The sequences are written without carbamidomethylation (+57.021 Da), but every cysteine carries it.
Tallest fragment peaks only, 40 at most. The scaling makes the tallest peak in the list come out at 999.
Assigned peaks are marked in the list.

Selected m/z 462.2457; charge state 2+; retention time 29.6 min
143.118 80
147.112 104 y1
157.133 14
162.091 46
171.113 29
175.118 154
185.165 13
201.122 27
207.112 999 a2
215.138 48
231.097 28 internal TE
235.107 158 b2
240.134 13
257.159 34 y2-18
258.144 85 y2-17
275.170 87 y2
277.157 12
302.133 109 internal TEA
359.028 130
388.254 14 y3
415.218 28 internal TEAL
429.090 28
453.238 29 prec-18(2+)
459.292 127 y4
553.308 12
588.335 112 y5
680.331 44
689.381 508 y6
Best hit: SFTEALQK 0.98
Molecular formula: C41H66N10O14; Precursor error: +0.9 ppm; Explained intensity: 79%; Backbone bonds with an ion: 6 of 7; Observed mass: 922.477 Da; Order not shown by the fragments: S1-F2

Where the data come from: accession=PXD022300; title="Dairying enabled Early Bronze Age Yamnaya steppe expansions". Sample conditions: organism: Homo sapiens; material: dental calculus (ancient). Proteins were subjected to digestion with trypsin. Instrument of acquisition: Q Exactive HF.